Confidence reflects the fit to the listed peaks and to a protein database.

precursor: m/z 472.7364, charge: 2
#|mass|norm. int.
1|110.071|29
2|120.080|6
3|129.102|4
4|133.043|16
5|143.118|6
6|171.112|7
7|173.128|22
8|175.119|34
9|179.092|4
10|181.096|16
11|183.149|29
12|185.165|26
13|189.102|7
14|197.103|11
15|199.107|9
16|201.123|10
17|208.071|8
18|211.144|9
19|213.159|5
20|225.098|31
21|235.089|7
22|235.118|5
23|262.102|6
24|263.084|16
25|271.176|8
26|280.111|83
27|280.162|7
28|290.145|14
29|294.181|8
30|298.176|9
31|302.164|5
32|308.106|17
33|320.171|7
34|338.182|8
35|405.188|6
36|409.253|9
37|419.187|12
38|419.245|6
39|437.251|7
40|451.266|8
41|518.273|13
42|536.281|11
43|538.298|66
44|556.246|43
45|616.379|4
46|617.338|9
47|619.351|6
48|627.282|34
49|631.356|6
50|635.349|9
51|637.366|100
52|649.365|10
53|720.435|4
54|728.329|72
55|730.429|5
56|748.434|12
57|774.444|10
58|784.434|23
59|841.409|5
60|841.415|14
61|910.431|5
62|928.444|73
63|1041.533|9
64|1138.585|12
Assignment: C(cam)FVSYIR, confident
Elemental formula: C43H65N11O11S
Monoisotopic mass: 943.4586 Da
Share of listed intensity explained: 34%
Precursor neutral mass: 943.458 Da
Order not fixed by the main ion series: Y5-I6
Annotated peaks:
175.119: y_1
451.266: y_3
538.298: y_4
637.366: y_5
784.434: y_6
308.106: b_2
271.176: y_2-NH3
619.351: y_5-H2O
133.043: a_1
280.111: a_2
120.080: immonium F

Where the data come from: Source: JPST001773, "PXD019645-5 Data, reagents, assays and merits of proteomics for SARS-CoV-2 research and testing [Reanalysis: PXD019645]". Proteins were subjected to digestion with trypsin. Source instrument: Orbitrap Fusion Lumos.